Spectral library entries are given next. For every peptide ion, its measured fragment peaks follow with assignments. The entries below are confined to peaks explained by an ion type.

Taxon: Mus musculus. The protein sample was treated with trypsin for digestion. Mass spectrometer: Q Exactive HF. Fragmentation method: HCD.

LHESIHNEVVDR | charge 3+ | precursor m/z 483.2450
158.09, 12 "y1-NH3"
175.12, 100 "y1"
223.16, 33 "a2"
251.15, 75 "b2"
343.16, 16 "internal NEV"
380.19, 16 "b3"
389.21, 28 "y3"
434.72, 26 "y7(2+)"
445.55, 18 "y11(3+)"
449.21, 17 "b4-H2O"
467.23, 24 "b4"
488.28, 25 "y4"
590.29, 12 "y10-H2O(2+)"
599.31, 17 "y5-H2O"
617.33, 14 "y5"
731.37, 46 "y6"
868.43, 13 "y7"
Reliability: 90%

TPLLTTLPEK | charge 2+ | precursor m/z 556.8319
129.10, 13 "y1-H2O"
130.09, 12 "y1-NH3"
147.11, 16 "y1"
171.11, 41 "a2"
183.15, 41 "internal PL-CO"
199.11, 35 "b2"
199.18, 8 "internal LL-CO"
211.14, 31 "internal PL"
227.10, 16 "internal PE"
227.18, 5 "internal LL"
258.15, 5 "y2-H2O"
276.16, 6 "y2"
294.18, 12 "b3-H2O"
312.19, 36 "b3"
324.23, 10 "internal PLL"
355.20, 9 "y3-H2O"
373.21, 100 "y3"
407.27, 6 "b4-H2O"
425.27, 7 "b4"
486.29, 11 "y4"
506.31, 13 "y9(2+)"
508.31, 5 "b5-H2O"
587.34, 9 "y5"
609.36, 4 "b6-H2O"
688.39, 32 "y6"
722.44, 4 "b7-H2O"
801.47, 41 "y7"
914.56, 18 "y8"
Reliability: 99%

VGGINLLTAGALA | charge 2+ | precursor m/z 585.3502
129.10, 20 "a2"
157.10, 12 "b2"
203.14, 100 "y2"
214.12, 14 "b3"
424.22, 18 "b5-NH3"
441.25, 14 "b5"
537.30, 14 "b6-NH3"
554.33, 20 "b6"
667.41, 16 "b7"
750.45, 18 "b8-H2O"
878.51, 26 "b10-H2O"
896.52, 21 "b10"
949.55, 12 "b11-H2O"
950.54, 13 "b11-NH3"
Reliability: 99%

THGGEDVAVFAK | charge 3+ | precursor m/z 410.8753
120.08, 100 "immonium F"
129.10, 43 "y1-H2O"
130.09, 11 "y1-NH3"
147.11, 20 "y1"
200.14, 3 "y2-H2O"
201.12, 6 "y2-NH3"
218.15, 9 "y2"
239.11, 14 "b2"
318.18, 5 "internal AVF"
365.22, 12 "y3"
464.29, 6 "y4"
535.32, 9 "y5"
597.22, 15 "b6"
696.29, 3 "b7"
Reliability: 99%